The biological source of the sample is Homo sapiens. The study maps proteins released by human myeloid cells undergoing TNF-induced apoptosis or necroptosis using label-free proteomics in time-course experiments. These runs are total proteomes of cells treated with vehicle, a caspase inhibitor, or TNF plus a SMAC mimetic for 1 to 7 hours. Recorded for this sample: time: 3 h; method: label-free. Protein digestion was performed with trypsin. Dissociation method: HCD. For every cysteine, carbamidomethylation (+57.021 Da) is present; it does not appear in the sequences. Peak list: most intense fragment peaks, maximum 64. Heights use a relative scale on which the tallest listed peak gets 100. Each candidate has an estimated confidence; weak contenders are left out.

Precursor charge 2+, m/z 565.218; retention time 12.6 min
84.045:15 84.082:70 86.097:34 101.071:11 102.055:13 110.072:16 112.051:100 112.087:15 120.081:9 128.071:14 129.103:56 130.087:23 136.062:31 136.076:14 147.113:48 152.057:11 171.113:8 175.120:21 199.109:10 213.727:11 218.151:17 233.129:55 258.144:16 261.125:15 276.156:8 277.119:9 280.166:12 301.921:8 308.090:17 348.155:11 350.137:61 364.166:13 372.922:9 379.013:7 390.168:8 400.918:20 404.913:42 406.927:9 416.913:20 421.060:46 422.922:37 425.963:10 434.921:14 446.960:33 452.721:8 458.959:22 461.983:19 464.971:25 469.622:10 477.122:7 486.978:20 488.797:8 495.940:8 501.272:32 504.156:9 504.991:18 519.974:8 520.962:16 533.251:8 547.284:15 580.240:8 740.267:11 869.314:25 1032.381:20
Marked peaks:
immonium E-H2O: 84.045
immonium K-NH3: 84.082
immonium E: 102.055
y1-H2O: 129.103
y1-NH3: 130.087
immonium Y: 136.076
y1: 147.113
a2: 233.129
b2: 261.125
y3: 364.166
b3: 390.168
y5: 580.240
y6: 740.267
y7: 869.314
y8: 1032.381
Sequence: PYECTDCGK
Match confidence: 90%
Other possibilities: none in contention
Molecular formula: C45H68N12O18S2
Explained intensity: 30%
Measured neutral mass: 1128.421 Da
Order not fixed by the main ion series: T5-D6, C7-G8